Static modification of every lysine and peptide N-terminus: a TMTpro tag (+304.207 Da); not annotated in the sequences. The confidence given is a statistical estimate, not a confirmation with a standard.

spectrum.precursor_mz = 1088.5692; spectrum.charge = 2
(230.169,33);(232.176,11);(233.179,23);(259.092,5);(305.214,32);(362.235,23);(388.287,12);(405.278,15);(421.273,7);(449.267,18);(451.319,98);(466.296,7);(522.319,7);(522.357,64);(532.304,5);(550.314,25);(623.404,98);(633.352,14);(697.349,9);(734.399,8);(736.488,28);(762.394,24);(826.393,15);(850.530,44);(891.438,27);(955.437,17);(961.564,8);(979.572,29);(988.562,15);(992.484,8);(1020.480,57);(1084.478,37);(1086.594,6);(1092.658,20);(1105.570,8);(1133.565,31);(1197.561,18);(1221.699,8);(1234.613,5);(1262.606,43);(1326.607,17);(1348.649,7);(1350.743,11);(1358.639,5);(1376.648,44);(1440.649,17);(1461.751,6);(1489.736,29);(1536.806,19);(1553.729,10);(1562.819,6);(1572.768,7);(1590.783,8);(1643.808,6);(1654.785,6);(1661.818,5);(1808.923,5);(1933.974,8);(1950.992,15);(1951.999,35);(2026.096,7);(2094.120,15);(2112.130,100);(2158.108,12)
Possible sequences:
1) GSTM[Oxidation]EEELENITAK 0.99
Modifications: oxidation on M4
Chemical formula: C79[13C]14H156N18[15N]4O34S
Monoisotopic mass: 2175.1226 Da
Backbone bonds with an ion: 13 of 13
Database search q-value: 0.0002
Precursor neutral mass: 2175.124 Da
Order not fixed by the main ion series: none
Fragment ions:
(230.169,33) = ?;(232.176,11) = ?;(233.179,23) = ?;(259.092,5) = EE internal;(305.214,32) = cleaved tag;(362.235,23) = b_1;(388.287,12) = ?;(405.278,15) = ?;(421.273,7) = a_2;(449.267,18) = b_2;(451.319,98) = y_1;(466.296,7) = ?;(522.319,7) = a_3;(522.357,64) = y_2;(532.304,5) = b_3-H2O;(550.314,25) = b_3;(623.404,98) = y_3;(633.352,14) = b_4-CH4SO;(697.349,9) = b_4;(734.399,8) = ?;(736.488,28) = y_4;(762.394,24) = b_5-CH4SO;(826.393,15) = b_5;(850.530,44) = y_5;(891.438,27) = b_6-CH4SO;(955.437,17) = b_6;(961.564,8) = y_6-H2O;(979.572,29) = y_6;(988.562,15) = ?;(992.484,8) = ?;(1020.480,57) = b_7-CH4SO;(1084.478,37) = b_7;(1086.594,6) = ?;(1092.658,20) = y_7;(1105.570,8) = ?;(1133.565,31) = b_8-CH4SO;(1197.561,18) = b_8;(1221.699,8) = y_8;(1234.613,5) = ?;(1262.606,43) = b_9-CH4SO;(1326.607,17) = b_9;(1348.649,7) = ?;(1350.743,11) = y_9;(1358.639,5) = ?;(1376.648,44) = b_10-CH4SO;(1440.649,17) = b_10;(1461.751,6) = ?;(1489.736,29) = b_11-CH4SO;(1536.806,19) = ?;(1553.729,10) = b_11;(1562.819,6) = y_11-CH4SO;(1572.768,7) = ?;(1590.783,8) = b_12-CH4SO;(1643.808,6) = ?;(1654.785,6) = b_12;(1661.818,5) = b_13-CH4SO;(1808.923,5) = ?;(1933.974,8) = ?;(1950.992,15) = ?;(1951.999,35) = ?;(2026.096,7) = ?;(2094.120,15) = ?;(2112.130,100) = ?;(2158.108,12) = ?

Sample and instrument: Material from Mus musculus was analysed. Experimental condition: strain: C57BL/6J; genotype: wild type; mixed in run: ages 6, 15, 24 and 30 months. Digestion enzyme: trypsin. The mass spectrometer used for acquisition was Orbitrap Fusion Lumos.